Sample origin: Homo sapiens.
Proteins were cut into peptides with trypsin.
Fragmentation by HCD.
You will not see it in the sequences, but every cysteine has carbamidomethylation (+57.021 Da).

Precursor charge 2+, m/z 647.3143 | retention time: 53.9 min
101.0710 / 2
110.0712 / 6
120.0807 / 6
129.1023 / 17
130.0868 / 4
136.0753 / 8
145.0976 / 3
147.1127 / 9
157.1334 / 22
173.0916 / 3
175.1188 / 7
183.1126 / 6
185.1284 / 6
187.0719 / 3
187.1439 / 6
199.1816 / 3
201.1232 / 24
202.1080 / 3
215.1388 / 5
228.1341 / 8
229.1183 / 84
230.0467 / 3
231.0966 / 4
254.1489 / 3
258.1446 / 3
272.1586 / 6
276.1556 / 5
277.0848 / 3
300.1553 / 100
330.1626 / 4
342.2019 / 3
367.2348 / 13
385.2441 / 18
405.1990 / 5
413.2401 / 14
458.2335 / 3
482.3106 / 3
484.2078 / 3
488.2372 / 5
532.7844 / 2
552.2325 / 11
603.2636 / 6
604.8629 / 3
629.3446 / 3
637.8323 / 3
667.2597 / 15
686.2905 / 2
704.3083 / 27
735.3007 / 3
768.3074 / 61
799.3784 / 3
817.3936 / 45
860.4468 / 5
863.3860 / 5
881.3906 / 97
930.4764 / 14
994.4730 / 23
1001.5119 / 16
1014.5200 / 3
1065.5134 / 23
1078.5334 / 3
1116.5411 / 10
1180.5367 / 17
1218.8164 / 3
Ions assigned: 300.16 b3, 881.39 y7, 229.12 b2, 768.31 y6, 817.39 y7-64, 704.31 y6-64, 201.12 a2, 1065.51 y9, 994.47 y8, 157.13 int AI-28, 385.24 a4, 129.10 y1-18, 1180.54 y10, 1001.51 y9-64, 667.26 y5, 930.48 y8-64, 413.24 b4, 552.23 y4, 1116.54 y10-64, 147.11 y1, 185.13 int AI, 603.26 y5-64, 187.14 int LT-28, 272.16 a3, 276.16 y2, 405.20 y3, 488.24 y4-64, 863.39 y7-18, 215.14 int LT, 130.09 y1-17, 187.07 int DA, 258.14 y2-18, 277.08 int M[+15.9949]E
Top hit: LDAILTDM[+15.9949]EEK
Confidence: 99%
PTMs: oxidation on M8
Chemical formula: C54H92N12O22S
Explained intensity: 85%
Source protein: 5-phosphohydroxy-L-lysine phospho-lyase (PHYKPL, Q8IUZ5)
Species: Homo sapiens
Precursor neutral mass: 1292.614 Da